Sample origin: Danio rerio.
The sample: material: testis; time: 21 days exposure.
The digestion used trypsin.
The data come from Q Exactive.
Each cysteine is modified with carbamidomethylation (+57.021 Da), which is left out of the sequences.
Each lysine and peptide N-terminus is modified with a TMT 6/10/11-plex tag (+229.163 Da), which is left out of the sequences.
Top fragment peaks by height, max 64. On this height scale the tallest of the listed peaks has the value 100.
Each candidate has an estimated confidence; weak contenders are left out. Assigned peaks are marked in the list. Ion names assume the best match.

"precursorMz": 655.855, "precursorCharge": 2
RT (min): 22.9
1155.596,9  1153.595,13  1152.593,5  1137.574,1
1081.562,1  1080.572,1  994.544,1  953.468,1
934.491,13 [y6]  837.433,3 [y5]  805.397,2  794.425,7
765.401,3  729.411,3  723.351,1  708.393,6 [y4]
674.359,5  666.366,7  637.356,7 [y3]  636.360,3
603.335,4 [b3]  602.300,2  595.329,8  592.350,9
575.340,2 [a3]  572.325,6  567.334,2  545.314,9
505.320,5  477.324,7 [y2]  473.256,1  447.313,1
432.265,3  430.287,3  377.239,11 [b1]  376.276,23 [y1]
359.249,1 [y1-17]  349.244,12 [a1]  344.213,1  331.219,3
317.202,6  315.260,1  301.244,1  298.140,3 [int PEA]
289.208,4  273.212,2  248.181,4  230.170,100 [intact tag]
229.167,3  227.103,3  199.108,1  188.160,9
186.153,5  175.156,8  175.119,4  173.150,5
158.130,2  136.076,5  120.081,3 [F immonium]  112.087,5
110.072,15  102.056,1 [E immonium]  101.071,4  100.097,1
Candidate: FPEACTK - fairly high
Calculated monoisotopic mass: 1309.7106 Da; Intensity explained: 49%; Cleavages seen: 6 of 6; Protein: Piwi-like protein 1 (piwil1, Q8UVX0); Organism: Danio rerio; Order taken from the database: none